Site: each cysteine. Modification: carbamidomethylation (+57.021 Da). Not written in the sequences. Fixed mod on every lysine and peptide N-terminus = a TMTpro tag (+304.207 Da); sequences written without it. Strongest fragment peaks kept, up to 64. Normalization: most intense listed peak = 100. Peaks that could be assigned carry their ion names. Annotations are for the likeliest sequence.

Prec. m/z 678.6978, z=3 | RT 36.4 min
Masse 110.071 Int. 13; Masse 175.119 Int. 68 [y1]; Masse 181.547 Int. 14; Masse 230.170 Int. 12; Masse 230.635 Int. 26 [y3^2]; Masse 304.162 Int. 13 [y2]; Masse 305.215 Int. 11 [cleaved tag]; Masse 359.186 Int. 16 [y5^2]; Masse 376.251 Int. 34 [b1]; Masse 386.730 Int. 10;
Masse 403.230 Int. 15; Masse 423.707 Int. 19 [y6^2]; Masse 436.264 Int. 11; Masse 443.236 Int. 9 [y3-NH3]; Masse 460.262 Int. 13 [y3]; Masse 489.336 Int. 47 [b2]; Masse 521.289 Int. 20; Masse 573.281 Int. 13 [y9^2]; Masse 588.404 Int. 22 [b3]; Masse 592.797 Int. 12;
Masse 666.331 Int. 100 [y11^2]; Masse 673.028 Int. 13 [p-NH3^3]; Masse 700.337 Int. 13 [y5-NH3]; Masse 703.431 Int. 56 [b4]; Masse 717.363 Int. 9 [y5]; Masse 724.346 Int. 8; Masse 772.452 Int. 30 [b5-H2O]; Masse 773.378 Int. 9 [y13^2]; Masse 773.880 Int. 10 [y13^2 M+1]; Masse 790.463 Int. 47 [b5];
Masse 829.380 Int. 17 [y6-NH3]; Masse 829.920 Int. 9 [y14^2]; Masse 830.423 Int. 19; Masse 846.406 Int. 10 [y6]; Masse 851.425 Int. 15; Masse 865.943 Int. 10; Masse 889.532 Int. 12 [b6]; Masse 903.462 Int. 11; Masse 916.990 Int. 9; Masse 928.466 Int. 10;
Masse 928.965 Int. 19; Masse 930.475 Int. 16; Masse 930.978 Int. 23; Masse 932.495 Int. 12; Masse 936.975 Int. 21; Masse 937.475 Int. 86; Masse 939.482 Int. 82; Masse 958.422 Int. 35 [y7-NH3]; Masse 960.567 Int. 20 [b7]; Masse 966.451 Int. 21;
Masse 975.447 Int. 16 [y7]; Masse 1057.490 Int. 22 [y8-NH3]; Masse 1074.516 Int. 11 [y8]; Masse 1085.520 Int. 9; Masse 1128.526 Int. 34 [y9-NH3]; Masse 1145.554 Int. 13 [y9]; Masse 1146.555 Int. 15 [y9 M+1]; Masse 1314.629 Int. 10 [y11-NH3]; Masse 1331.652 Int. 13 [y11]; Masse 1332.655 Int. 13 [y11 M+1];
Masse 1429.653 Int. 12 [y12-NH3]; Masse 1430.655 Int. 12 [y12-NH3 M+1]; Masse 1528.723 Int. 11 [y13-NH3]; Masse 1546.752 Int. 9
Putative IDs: {"AIVDSVAVEEQERER": "confident, 99%"}
Mods: only the fixed ones; Cleavages seen: 13 of 14; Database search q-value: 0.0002; Protein match: Protein EFR3 homolog B (Efr3b, Q6ZQ18); Protein positions: 729-743
Further peaks fit a co-eluting peptide: ESPVSAGHDAYVDLDR, 3+, precursor 679.01. Ions: y3 at 403.230; b2 at 521.289; y7 at 851.425; b7 at 932.495; y8 at 966.451

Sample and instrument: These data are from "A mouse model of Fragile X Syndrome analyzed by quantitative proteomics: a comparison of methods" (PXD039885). The sample originates from Mus musculus. Cryopulverized cerebellum lysed by sonication, DTT/CAA, SP3 cleanup and on-bead Trypsin/LysC digestion; TMTpro labeling and high pH reverse phase fractionation; EASY-nLC 1200, 50 cm EASY-Spray column, Orbitrap Eclipse with MS2, SPS-MS3 or RTS-MS3 acquisition. Sample conditions: material: cerebellum; tmt mix: wild type and Fmr1 knockout. Enzymatic digestion was performed using trypsin. Fragment spectra were generated by HCD and measured on Orbitrap Eclipse.